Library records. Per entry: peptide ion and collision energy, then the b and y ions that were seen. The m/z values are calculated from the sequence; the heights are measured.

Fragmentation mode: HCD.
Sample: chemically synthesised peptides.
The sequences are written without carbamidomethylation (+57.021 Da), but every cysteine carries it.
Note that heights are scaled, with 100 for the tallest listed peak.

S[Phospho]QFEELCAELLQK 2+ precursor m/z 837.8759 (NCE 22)
[
  147.113 49 = y1
  275.171 44 = y2
  296.064 36 = b2
  388.255 44 = y3
  443.133 30 = b3
  501.340 46 = y4
  572.175 34 = b4
  630.382 37 = y5
  690.347 25 = y11^2
  701.218 28 = b5
  701.419 47 = y6
  861.450 100 = y7
  974.534 74 = y8
  1103.577 85 = y9
  1232.619 83 = y10
  1379.688 39 = y11
]

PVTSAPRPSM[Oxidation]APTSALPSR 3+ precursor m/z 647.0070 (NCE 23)
[
  197.128 24 = b2
  298.176 8 = b3
  414.732 4 = y8^2
  456.245 8 = b5
  556.282 4 = b11^2
  567.285 16 = y11^2
  742.388 36 = y14^2
  777.906 8 = y15^2
  821.422 20 = y16^2
  871.946 100 = y17^2
  921.481 8 = y18^2
]

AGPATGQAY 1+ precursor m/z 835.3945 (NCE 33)
[
  182.081 26 = y1
  226.119 100 = b3
  253.118 18 = y2
  297.156 52 = b4
  381.177 21 = y3
  398.203 70 = b5
  438.198 19 = y4
  455.225 71 = b6
  539.246 22 = y5
  583.283 56 = b7
  654.321 67 = b8
  707.336 87 = y7
]

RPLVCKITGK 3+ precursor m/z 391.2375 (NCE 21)
[
  147.113 29 = y1
  204.134 21 = y2
  209.637 9 = y4^2
  254.161 21 = b2
  273.684 15 = y5^2
  305.182 59 = y3
  313.676 9 = b5^2
  353.699 41 = y6^2
  367.245 100 = b3
  377.723 12 = b6^2
  403.234 9 = y7^2
  418.266 94 = y4
  434.265 41 = b7^2
  459.776 3 = y8^2
  466.314 97 = b4
  484.789 18 = b8^2
  513.300 38 = b9^2
  546.361 56 = y5
  626.344 65 = b5
  706.392 47 = y6
  754.439 24 = b6
  805.460 6 = y7
]

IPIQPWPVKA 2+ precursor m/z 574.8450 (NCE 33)
[
  211.144 67 = b2
  218.150 84 = y2
  317.218 5 = y3
  324.228 11 = b3
  349.205 2 = y6^2
  413.235 2 = y7^2
  414.271 69 = y4
  452.287 35 = b4
  518.303 100 = y9^2
  549.340 4 = b5
  600.350 9 = y5
  697.403 93 = y6
  735.419 34 = b6
  825.462 16 = y7
  832.472 5 = b7
  931.540 32 = b8
  938.546 31 = y8
  1035.599 32 = y9
]

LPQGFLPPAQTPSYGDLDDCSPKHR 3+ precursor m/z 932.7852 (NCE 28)
[
  175.119 8 = y1
  211.144 3 = b2
  312.178 4 = y2
  339.203 3 = b3
  392.698 4 = y6^2
  396.224 4 = b4
  450.211 3 = y7^2
  507.725 2 = y8^2
  537.326 7 = y4
  543.293 22 = b5
  564.267 3 = y9^2
  621.780 1 = y10^2
  624.358 3 = y5
  650.291 2 = y11^2
  656.377 25 = b6
  731.823 4 = y12^2
  753.429 3 = b7
  775.339 1 = y13^2
  784.388 9 = y6
  823.865 16 = y14^2
  874.389 7 = y15^2
  899.415 8 = y7
  921.519 5 = b9
  938.418 1 = y16^2
  1014.442 10 = y8
  1022.463 8 = y18^2
  1049.578 5 = b10
  1070.990 100 = y19^2
  1127.526 13 = y9
  1150.625 5 = b11
  1229.576 3 = y22^2
  1242.553 4 = y10
  1293.606 2 = y23^2
  1299.575 9 = y11
  1462.638 2 = y12
  1549.670 3 = y13
  1646.723 12 = y14
  1747.770 1 = y15
]

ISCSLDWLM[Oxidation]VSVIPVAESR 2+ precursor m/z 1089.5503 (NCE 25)
[
  175.119 1 = y1
  262.151 6 = y2
  361.154 1 = b3
  391.194 5 = y3
  448.186 3 = b4
  462.231 9 = y4
  561.270 3 = b5
  658.352 100 = y6
  676.297 7 = b6
  771.436 26 = y7
  862.376 9 = b7
  870.504 8 = y8
  957.536 33 = y9
  975.460 9 = b8
  989.492 2 = y17^2
  1056.605 16 = y10
  1122.496 6 = b9
  1203.640 22 = y11
  1221.564 12 = b10
  1308.596 3 = b11
  1316.724 14 = y12
  1407.665 5 = b12
  1502.804 12 = y13
  1520.749 12 = b13
  1617.830 6 = y14
]

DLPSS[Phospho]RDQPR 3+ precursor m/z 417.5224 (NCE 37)
[
  175.119 100 = y1
  229.118 11 = b2
  272.172 50 = y2
  336.183 10 = y5^2
  400.230 70 = y3
  515.257 20 = y4
]